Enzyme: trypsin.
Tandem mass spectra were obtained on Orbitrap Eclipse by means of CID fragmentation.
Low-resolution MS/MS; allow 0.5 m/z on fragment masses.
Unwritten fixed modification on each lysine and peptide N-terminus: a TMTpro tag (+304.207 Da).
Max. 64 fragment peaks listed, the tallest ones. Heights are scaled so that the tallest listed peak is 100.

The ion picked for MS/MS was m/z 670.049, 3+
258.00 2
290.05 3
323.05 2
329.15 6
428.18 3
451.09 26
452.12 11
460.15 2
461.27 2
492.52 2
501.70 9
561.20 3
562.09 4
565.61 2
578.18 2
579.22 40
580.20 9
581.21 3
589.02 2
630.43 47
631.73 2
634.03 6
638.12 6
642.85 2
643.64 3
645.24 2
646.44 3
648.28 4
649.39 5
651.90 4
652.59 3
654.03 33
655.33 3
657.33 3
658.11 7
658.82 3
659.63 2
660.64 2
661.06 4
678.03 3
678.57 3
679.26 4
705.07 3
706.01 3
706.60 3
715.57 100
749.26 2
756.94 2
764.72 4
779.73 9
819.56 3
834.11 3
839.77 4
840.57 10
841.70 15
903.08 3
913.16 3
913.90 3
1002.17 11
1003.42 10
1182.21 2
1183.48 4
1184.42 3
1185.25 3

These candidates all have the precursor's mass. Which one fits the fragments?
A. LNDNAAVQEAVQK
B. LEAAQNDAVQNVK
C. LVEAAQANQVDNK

Candidate A.

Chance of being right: 0.99
Ions assigned:
m/z 715.57: b11++
m/z 630.43: b9++
m/z 579.22: y2
m/z 451.09: y1
m/z 1002.17: b7
m/z 580.20: y2 M+1
m/z 501.70: b7++
m/z 779.73: b12++
m/z 561.20: y2-H2O
m/z 749.26: y4